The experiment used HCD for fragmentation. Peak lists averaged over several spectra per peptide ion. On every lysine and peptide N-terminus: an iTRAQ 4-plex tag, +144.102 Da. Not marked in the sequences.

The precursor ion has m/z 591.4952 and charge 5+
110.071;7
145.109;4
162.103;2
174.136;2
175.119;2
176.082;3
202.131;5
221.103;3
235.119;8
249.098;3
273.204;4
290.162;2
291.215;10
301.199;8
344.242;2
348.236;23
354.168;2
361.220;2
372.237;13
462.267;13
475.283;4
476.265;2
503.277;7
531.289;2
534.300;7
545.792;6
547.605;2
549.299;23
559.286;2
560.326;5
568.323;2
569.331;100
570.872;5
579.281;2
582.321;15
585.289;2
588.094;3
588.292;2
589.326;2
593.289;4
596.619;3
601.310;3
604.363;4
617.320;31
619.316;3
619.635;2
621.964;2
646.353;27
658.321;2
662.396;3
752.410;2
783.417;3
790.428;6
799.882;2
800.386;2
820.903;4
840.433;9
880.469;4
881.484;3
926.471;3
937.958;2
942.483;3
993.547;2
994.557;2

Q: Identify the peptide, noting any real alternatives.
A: GVAMNPVEHPHGGGNHQHIGHPSTVSR (99%)

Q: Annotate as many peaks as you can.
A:
H immonium: 110.071
intact tag: 145.109
a1: 174.136
y1: 175.119
b1: 202.131
int. HP: 235.119
a2: 273.204
b2: 301.199
a3: 344.242
y3: 361.220
b3: 372.237
y4: 462.267
a4: 475.283
b4: 503.277
y5-H2O: 531.289
y10 2+: 545.792
y16 3+: 547.605
y5: 549.299
b16 3+: 579.281
p-NH3 5+: 588.094
p-NH3 5+ 13C: 588.292
a5: 589.326
y17 3+: 593.289
y11-NH3 2+: 601.310
b5: 617.320
b17 3+: 621.964
y6: 646.353
y7: 783.417
b15 2+: 799.882
b15 2+ 13C: 800.386
y16 2+: 820.903
y8: 840.433
y18 2+: 937.958
b8: 942.483

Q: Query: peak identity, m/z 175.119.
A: The identity of the m/z 175.119 peak is y1: the last residue (R), charge 1+.

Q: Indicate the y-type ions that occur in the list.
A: y1, y3, y4, y5, y6, y7, y8, y10, y16, y17 and y18.

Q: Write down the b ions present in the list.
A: b1, b2, b3, b4, b5, b8, b15, b16 and b17.